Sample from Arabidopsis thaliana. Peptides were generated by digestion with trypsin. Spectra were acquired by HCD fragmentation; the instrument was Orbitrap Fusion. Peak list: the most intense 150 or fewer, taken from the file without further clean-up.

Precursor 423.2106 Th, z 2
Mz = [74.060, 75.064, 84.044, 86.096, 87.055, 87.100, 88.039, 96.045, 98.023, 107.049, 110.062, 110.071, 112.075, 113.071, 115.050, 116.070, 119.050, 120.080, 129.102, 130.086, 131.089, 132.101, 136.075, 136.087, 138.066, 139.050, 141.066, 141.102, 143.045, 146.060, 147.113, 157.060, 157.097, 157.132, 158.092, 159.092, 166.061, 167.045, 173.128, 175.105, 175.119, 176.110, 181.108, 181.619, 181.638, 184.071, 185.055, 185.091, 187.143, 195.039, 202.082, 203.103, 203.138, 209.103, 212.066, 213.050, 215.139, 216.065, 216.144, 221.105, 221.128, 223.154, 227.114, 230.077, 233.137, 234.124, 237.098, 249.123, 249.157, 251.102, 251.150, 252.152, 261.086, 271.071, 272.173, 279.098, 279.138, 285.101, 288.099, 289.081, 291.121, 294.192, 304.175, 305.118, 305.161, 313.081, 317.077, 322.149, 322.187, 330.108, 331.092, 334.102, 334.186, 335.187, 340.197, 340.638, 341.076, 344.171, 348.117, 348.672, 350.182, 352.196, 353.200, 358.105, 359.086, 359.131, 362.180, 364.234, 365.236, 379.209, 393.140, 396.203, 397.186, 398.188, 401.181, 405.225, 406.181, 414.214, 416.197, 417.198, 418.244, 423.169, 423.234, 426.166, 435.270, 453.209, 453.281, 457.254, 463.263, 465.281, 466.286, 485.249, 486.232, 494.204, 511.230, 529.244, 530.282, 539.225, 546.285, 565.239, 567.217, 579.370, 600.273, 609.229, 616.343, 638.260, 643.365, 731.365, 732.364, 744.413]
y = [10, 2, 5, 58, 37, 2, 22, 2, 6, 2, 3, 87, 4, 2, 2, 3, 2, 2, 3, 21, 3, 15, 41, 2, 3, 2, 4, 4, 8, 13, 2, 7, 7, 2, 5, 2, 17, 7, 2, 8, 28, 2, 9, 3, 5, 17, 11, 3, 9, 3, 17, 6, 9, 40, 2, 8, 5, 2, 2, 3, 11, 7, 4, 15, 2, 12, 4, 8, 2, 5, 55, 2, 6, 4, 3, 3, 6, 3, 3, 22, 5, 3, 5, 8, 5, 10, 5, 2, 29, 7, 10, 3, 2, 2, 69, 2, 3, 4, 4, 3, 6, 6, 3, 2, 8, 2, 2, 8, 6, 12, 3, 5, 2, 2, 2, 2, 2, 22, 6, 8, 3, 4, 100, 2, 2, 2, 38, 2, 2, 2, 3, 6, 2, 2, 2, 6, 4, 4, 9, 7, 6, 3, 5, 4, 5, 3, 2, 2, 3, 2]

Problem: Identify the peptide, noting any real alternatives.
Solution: NDYIHAL (prob. 0.95)

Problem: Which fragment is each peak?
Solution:
m/z 132.10: y(1)
m/z 203.14: y(2)
m/z 340.20: y(3)
m/z 453.28: y(4)
m/z 616.34: y(5)
m/z 731.37: y(6)
m/z 230.08: b(2)
m/z 393.14: b(3)
m/z 322.19: y(3)-H2O
m/z 435.27: y(4)-H2O
m/z 212.07: b(2)-H2O
m/z 213.05: b(2)-NH3
m/z 87.06: a(1)
m/z 202.08: a(2)
m/z 414.21: internal YIH
m/z 485.25: internal YIHA
m/z 86.10: imm. L/I
m/z 88.04: imm. D
m/z 110.07: imm. H
m/z 136.08: imm. Y
m/z 87.10: imm. L/I isotope

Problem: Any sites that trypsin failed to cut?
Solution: Count: 0.

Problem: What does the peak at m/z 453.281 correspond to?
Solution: m/z 453.281 corresponds to y(4), i.e. the last 4 residues (IHAL), charge 1+.